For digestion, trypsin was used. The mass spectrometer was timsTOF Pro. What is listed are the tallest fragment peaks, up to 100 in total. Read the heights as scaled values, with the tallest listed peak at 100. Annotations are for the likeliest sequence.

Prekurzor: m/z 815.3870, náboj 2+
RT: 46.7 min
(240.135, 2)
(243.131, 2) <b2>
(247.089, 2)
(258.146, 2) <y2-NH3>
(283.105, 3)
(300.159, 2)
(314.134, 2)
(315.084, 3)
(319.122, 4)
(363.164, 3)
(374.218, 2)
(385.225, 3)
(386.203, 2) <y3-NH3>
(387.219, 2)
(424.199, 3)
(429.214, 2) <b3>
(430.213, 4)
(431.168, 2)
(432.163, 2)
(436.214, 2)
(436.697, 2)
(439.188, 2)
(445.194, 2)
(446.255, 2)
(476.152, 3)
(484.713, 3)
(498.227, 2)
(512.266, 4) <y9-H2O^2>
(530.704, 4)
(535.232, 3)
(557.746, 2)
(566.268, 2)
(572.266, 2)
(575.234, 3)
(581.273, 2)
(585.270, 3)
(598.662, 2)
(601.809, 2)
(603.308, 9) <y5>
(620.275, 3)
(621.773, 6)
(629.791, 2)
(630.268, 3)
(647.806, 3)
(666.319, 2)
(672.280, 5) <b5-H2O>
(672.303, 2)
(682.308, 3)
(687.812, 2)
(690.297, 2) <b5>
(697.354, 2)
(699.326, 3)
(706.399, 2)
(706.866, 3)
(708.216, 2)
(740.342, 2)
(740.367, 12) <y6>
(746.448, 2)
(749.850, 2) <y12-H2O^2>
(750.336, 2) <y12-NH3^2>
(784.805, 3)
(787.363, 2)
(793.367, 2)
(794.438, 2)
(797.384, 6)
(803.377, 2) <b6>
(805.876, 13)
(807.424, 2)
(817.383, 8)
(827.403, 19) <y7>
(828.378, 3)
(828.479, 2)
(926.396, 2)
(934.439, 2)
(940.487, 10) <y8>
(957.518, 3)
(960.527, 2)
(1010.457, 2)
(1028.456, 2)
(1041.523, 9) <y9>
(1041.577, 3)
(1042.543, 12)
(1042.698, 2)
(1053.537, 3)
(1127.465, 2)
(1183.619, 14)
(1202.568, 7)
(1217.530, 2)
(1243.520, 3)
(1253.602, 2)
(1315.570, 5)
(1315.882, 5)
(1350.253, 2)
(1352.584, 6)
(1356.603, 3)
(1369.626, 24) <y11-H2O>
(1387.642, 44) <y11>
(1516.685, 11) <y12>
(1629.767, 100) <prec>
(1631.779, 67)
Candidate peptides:
* IEWC[Carbamidomethyl]TISHAEQQK (99%)
PTMs: carbamidomethylation on C4 | Elemental formula: C70H108N20O23S | Calculated mass: 1628.7617 Da | Explained intensity: 45% | Backbone bonds with an ion: 8 of 12 | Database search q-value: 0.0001 | Observed mass: 1628.759 Da | Residues whose order the peaks leave open: A9-K13